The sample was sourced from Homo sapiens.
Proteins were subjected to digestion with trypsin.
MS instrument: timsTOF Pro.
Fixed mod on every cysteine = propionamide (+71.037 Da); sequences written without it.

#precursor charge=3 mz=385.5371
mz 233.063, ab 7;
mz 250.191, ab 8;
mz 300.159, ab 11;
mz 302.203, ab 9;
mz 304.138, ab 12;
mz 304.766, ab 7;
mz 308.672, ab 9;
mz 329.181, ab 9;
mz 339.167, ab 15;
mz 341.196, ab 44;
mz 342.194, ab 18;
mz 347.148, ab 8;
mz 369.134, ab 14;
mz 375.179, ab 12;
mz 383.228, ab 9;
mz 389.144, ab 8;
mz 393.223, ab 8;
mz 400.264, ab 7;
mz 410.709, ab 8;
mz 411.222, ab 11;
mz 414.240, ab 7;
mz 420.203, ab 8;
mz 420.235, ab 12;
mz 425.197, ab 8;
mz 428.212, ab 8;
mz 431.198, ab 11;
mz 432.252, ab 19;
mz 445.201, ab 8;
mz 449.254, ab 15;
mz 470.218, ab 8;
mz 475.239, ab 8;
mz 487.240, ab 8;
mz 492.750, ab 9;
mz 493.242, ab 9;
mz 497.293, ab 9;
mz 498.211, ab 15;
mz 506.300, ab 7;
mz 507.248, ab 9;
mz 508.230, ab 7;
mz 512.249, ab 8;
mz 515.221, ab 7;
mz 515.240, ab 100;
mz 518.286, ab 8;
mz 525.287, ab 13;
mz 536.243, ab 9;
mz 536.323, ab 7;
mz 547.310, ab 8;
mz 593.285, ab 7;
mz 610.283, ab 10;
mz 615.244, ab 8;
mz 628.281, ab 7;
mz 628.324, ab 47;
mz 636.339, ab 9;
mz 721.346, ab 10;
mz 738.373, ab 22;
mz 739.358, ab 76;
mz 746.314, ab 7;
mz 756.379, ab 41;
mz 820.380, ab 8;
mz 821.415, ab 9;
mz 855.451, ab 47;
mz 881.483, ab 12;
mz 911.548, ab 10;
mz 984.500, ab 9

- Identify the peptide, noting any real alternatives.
  VAEVQICHGK
Estimated confidence: 0.99
Other possibilities: nothing close

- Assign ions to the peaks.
  515.240 [y4]; 739.358 [y6-NH3]; 855.451 [y7]; 628.324 [y5]; 341.196 [y3]; 756.379 [y6]; 498.211 [y4-NH3]; 369.134 [internal CHG]; 300.159 [b3]; 984.500 [y8]; 492.750 [y8^2]; 425.197 [internal ICH]; 428.212 [internal AEVQ]